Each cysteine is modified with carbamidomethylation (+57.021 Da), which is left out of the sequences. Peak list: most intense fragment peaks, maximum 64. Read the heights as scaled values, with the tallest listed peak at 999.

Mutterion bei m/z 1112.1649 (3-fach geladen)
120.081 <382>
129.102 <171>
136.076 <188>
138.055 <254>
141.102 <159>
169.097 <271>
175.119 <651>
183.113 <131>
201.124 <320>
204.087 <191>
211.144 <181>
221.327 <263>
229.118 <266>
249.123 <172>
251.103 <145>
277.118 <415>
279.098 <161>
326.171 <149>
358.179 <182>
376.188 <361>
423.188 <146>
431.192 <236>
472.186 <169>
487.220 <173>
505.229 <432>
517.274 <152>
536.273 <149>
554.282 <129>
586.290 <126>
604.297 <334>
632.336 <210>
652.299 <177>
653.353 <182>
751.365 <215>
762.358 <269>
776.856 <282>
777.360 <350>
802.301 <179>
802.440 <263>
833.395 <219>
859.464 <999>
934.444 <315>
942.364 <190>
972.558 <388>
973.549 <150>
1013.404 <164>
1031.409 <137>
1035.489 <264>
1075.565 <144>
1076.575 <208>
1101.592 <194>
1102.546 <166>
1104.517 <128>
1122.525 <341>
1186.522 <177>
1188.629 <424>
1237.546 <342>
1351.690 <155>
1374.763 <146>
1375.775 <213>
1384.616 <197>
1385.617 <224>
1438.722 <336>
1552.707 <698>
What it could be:
#1 EFVEVFPMQDSGADGTAPAFDSTTANMNLDR as its M+1 isotope: 0.90
Mods: none | Molecular formula: C142H213N37O52S2 | Share of listed intensity explained: 54% | From protein: Inositol 1,4,5-trisphosphate-gated calcium channel ITPR3 (ITPR3, Q14573) | Protein positions: 997-1027 | Neutral mass: 3333.473 Da (M+1 peak) | Residues whose order the peaks leave open: E1-F2, P7-A17, P18-A19, N26-M27, N28-D30
Ion assignments:
  120.081 Imm-F
  141.102 AP-CO internal
  169.097 AP internal
  175.119 y1
  201.124 VE-CO internal
  229.118 VE internal
  249.123 a2
  277.118 b2
  358.179 b3-H2O
  376.188 b3
  431.192 PAFD internal
  472.186 PMQD internal
  487.220 b4-H2O
  505.229 b4
  517.274 y4
  586.290 b5-H2O
  604.297 b5
  751.365 b6
  762.358 y6
  776.856 y14++
  777.360 y14++ 13C
  833.395 y7
  934.444 y8
  1035.489 y9
  1104.517 y10-H2O
  1122.525 y10
  1237.546 y11
  1384.616 y12
  1385.617 y12 13C
  1552.707 y14

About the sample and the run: Sampled organism(s): Homo sapiens. The sample: material: bladder tissue; method: LC-MS/MS, Q Exactive HF. Protease for the digest: trypsin. Fragmentation used: HCD.